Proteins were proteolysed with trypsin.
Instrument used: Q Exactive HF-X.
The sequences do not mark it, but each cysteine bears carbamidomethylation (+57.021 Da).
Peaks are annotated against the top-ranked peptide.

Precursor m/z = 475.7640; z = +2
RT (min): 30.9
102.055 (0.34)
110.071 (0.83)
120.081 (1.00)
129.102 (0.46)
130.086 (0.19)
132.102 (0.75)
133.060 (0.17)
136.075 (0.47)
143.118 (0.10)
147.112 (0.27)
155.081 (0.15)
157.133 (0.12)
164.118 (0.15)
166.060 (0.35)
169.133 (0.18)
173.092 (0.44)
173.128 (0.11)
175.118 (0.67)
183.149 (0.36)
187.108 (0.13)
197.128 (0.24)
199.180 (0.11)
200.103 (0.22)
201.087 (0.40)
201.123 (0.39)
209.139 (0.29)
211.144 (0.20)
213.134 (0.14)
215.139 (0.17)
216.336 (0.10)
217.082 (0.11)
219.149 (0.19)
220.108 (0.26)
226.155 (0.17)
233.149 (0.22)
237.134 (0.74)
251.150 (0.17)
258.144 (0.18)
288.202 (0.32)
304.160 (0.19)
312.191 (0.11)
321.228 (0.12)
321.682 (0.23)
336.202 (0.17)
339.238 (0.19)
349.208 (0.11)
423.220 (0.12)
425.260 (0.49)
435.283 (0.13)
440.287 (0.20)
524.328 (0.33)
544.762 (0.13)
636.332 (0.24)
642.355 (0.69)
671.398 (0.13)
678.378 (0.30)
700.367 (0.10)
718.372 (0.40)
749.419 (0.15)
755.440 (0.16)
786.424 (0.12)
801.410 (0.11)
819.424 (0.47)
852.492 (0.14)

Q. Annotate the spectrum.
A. y1 132.102; Imm-Y 136.075; b7 819.424; b6 718.372; y2 233.149; b4 440.287; b3 339.238; b2 226.155; y2-H2O 215.139; b3-H2O 321.228; b7-H2O 801.410; b6-H2O 700.367

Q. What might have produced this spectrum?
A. KPITYDTL [almost certain, 98%]

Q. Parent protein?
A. Immunogenic protein MPT64 (mpt64, P9WIN9, Mycobacterium tuberculosis), residues 140 to 147.

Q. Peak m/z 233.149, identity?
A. The peak at m/z 233.149 is the ion y2, which here means the last 2 residues (TL), charge 1+.